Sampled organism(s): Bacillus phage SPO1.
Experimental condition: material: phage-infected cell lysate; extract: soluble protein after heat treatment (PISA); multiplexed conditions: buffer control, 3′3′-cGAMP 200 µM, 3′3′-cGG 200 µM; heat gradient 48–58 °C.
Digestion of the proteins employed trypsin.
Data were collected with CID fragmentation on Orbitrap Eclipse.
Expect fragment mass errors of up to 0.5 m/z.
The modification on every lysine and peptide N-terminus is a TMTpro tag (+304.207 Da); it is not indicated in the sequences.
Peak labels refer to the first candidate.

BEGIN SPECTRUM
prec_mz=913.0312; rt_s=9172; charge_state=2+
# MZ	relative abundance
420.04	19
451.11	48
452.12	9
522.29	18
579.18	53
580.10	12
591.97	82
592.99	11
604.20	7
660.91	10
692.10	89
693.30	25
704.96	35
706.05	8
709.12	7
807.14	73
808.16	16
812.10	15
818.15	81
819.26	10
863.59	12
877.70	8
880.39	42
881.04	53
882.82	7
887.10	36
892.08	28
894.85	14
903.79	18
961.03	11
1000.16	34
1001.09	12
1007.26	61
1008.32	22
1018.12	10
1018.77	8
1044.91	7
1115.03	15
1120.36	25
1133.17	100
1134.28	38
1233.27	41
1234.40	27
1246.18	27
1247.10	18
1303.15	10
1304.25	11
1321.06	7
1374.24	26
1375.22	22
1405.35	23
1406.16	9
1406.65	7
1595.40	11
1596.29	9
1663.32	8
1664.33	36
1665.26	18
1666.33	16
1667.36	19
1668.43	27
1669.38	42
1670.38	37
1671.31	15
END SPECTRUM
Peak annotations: 451.11 y1; 579.18 y3; 692.10 y4; 807.14 y5; 1007.26 y7; 1120.36 y8; 420.04 b1; 591.97 b3; 704.96 b4; 818.15 b5; 1018.12 b7; 1133.17 b8; 887.10 b6-H2O; 1000.16 b7-H2O; 903.79 parent-H2O^2; 452.12 y1+i; 580.10 y3+i; 592.99 b3+i; 706.05 b4+i; 808.16 y5+i; 819.26 b5+i; 1001.09 b7-H2O+i; 1008.32 y7+i; 1134.28 b8+i
Ranking:
  DGDIISIDIGAK (high)
Theoretical neutral mass: 1824.0490 Da; Precursor mass error: -0.6 ppm; Bonds covered: 8 of 11; Neutral mass: 1824.048 Da; Stretches of unproven order: G2-D3, S6-I7, G10-A11